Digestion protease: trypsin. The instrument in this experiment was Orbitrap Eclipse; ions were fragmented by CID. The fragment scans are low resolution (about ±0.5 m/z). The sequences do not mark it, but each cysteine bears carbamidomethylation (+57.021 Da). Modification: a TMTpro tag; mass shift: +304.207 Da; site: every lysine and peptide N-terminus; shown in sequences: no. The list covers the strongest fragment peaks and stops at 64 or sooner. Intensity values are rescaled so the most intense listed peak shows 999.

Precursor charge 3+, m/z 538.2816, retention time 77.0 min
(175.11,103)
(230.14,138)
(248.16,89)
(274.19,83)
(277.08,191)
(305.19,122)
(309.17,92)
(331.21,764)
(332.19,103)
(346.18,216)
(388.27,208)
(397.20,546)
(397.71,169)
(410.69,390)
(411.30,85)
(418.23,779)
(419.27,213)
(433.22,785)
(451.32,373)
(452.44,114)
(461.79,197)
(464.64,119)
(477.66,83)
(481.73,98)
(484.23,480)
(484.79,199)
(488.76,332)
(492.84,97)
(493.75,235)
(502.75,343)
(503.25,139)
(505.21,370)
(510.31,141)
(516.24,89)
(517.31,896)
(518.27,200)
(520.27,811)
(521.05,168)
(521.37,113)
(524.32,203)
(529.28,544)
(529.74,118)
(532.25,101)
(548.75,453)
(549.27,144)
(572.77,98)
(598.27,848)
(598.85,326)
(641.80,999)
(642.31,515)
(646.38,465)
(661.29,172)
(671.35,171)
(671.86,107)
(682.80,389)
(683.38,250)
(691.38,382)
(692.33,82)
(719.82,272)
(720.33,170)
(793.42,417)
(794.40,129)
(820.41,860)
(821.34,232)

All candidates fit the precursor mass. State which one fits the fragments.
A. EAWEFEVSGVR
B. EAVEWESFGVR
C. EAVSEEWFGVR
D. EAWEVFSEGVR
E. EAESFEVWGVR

Choose A, EAWEFEVSGVR.

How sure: firm, 99%
Peak labels:
m/z 641.80: b8^2+
m/z 517.31: y5
m/z 820.41: b4
m/z 598.27: b7^2+
m/z 418.23: y4
m/z 331.21: y3
m/z 397.20: y7^2+
m/z 484.23: b5^2+
m/z 646.38: y6
m/z 548.75: b6^2+
m/z 793.42: y7
m/z 691.38: b3
m/z 505.21: b2
m/z 719.82: b10^2+
m/z 821.34: b4 M+1
m/z 419.27: y4 M+1
m/z 518.27: y5 M+1
m/z 461.79: y8^2+
m/z 794.40: y7 M+1
m/z 175.11: y1
m/z 274.19: y2
m/z 692.33: b3 M+1